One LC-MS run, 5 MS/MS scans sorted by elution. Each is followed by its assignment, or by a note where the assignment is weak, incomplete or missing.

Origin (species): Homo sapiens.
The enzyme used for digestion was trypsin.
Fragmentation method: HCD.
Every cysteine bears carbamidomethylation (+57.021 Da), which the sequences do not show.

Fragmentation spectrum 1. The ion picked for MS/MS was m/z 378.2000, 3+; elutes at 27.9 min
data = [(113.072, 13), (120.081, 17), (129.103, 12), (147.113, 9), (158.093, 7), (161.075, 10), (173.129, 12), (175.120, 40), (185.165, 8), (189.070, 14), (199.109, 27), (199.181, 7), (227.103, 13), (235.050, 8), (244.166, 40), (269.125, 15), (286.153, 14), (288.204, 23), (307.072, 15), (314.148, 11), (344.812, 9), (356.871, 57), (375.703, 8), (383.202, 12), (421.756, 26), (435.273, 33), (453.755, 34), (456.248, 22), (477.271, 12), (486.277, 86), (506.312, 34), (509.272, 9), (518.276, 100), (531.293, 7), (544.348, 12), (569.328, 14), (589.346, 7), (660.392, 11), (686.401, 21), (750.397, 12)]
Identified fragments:
Imm-F 120.081
y1-NH3 158.093
y1 175.120
a2 199.109
b2 227.103
int. ER 286.153
y2 288.204
b5++ 314.148
precursor-CH4SO+++ 356.871
y6++ 375.703
b3 383.202
y7-CH4SO++ 421.756
y3 435.273
y7++ 453.755
y8-CH4SO++ 486.277
y4 506.312
y8-H2O++ 509.272
y8++ 518.276
y5-CH4SO 589.346
y6-CH4SO 686.401
y6 750.397
Likeliest peptide: PERPM[Oxidation]AFLR (0.90)
Calculated monoisotopic mass: 1131.5859 Da
Precursor mass error: -6.8 ppm
Backbone bonds with an ion: 7 of 8
Protein: cAMP-dependent protein kinase type I-alpha regulatory subunit (PRKAR1A, P10644)
Taxon: Homo sapiens

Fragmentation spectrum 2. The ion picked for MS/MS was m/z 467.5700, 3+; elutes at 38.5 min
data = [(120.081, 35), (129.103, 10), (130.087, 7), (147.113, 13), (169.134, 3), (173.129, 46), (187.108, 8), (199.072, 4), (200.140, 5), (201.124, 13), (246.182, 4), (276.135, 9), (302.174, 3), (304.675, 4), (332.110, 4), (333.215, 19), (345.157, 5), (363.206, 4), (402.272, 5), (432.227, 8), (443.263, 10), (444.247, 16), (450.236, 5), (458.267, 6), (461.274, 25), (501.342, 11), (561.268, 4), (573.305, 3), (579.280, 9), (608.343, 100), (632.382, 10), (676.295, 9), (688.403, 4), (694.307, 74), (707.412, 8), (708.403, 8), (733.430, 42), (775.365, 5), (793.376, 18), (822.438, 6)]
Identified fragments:
Imm-F 120.081
y1-H2O 129.103
y1-NH3 130.087
y1 147.113
int. SV 187.108
y2 246.182
int. FQ 276.135
y5++ 304.675
int. SED 332.110
y3 333.215
b3 363.206
b4-H2O 432.227
y4-H2O 443.263
y4-NH3 444.247
b4 450.236
y4 461.274
b5-H2O 561.268
b5 579.280
y5 608.343
b6-H2O 676.295
b6 694.307
y6 707.412
b7-H2O 775.365
b7 793.376
y7 822.438
Likeliest peptide: KSFSEDVFQSVK (0.90)
Calculated monoisotopic mass: 1399.6983 Da
Precursor mass error: -7.3 ppm
Backbone bonds with an ion: 9 of 11
Protein: A-kinase anchor protein 11 (AKAP11, Q9UKA4)
Taxon: Homo sapiens

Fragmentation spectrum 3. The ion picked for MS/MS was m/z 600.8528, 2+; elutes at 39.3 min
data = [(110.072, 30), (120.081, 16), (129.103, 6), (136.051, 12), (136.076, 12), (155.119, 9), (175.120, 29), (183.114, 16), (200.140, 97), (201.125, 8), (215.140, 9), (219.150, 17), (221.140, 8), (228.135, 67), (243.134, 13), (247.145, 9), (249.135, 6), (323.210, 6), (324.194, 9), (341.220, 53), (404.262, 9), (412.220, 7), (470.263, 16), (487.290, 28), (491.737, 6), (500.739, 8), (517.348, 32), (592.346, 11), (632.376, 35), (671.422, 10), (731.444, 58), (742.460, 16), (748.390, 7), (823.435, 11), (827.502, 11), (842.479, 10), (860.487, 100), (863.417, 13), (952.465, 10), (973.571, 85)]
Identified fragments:
y1 175.120
a2 200.140
int. LT 215.140
b2 228.135
int. LQ[Deamidated] 243.134
b3-H2O 323.210
b3-NH3 324.194
b3 341.220
y3 404.262
b4 470.263
y8++ 487.290
y4 517.348
precursor-NH3++ 592.346
y5 632.376
y6 731.444
y7-H2O 842.479
y7 860.487
y8 973.571
Likeliest peptide: NLLQ[Deamidated]VDLTKR (0.99)
Calculated monoisotopic mass: 1199.6874 Da
Precursor mass error: +3.0 ppm
Backbone bonds with an ion: 7 of 9

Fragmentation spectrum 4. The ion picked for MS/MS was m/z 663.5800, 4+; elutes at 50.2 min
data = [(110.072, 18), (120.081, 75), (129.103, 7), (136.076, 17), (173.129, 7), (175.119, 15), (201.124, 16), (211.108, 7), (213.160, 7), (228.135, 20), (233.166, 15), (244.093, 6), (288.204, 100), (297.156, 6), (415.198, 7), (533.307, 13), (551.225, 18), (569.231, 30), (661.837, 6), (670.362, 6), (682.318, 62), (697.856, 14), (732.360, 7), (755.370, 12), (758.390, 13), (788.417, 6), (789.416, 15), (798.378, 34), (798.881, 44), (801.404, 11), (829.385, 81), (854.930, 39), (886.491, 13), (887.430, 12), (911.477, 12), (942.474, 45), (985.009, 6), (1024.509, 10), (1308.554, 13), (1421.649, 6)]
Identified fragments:
Imm-H 110.072
Imm-F 120.081
int. IS-CO 173.129
y1 175.119
int. IS 201.124
int. NL 228.135
int. EN 244.093
y2 288.204
y5-H2O++ 297.156
b7++ 415.198
b5-H2O 551.225
b5 569.231
y11++ 661.837
b6 682.318
y6 758.390
y14++ 798.378
y14++ isotope 798.881
b7 829.385
y15++ 854.930
y7 887.430
y16++ 911.477
b8 942.474
y17++ 985.009
y8 1024.509
Likeliest peptide: HSENTLFIISDAANLHEFHADLR as its M+1 isotope (0.75) or HSENTLFIISDAAN[Deamidated]LHEFHADLR (0.10)
Deamidation and a 13C precursor both add about 1 Da.
Protein: Nischarin (NISCH, Q9Y2I1)
Taxon: Homo sapiens

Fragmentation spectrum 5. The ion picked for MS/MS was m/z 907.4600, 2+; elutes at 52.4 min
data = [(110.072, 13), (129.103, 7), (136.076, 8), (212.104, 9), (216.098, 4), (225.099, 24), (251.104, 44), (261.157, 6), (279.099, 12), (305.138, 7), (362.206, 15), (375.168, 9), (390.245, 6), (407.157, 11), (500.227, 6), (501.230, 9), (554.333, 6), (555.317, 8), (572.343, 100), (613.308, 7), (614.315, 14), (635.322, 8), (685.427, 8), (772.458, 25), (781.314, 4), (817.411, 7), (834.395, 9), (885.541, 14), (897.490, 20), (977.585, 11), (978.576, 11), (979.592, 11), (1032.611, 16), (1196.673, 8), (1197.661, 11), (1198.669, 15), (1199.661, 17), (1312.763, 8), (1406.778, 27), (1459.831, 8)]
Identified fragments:
y1-H2O 129.103
Imm-Y 136.076
int. PN 212.104
int. TN 216.098
a2 251.104
y2 261.157
b2 279.099
y3 362.206
int. PNY 375.168
b3 407.157
y5-H2O 554.333
y5-NH3 555.317
y5 572.343
int. PNYFL 635.322
y6 685.427
y7 772.458
b6 781.314
y8 885.541
y9 1032.611
y12 1406.778
Likeliest peptide: DYQPNYFLSIPITNK as its M+1 isotope (0.80) or DYQ[Deamidated]PNYFLSIPITNK (0.05)
Protein: A-kinase anchor protein 7 isoform gamma (AKAP7, Q9P0M2)
Taxon: Homo sapiens